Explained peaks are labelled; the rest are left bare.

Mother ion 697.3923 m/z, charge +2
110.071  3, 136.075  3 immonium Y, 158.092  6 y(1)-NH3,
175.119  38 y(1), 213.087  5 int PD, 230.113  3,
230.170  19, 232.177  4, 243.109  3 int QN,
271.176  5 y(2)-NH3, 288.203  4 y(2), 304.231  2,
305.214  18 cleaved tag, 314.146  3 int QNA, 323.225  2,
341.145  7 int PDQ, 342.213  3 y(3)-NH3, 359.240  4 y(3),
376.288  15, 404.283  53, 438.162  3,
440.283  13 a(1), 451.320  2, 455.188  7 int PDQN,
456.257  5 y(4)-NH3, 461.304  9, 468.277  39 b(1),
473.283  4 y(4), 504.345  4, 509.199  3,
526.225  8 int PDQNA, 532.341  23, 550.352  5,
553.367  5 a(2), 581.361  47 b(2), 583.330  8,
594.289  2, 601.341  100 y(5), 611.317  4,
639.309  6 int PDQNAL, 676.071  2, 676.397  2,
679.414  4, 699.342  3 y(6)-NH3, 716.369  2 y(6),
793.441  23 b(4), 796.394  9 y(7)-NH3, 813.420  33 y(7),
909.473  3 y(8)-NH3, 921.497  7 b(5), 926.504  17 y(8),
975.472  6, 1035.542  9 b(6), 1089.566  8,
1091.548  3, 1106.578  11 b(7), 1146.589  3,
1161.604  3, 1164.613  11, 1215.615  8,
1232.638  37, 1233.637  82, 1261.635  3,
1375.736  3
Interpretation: (+304.21)-YLPDQNALR, confident, 99%
Modified residues: a TMTpro tag on the N-terminus; Chemical formula: C56[13C]7H101N15[15N]2O18; Precursor error: +1.0 ppm; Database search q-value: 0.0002; Precursor neutral mass: 1392.770 Da

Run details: Species of origin: Mus musculus. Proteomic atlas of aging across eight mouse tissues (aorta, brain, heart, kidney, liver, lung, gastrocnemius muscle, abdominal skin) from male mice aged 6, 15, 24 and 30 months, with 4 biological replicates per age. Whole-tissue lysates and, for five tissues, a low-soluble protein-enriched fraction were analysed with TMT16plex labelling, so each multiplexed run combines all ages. The digest was prepared with trypsin. The experiment used Orbitrap Fusion Lumos as its mass spectrometer.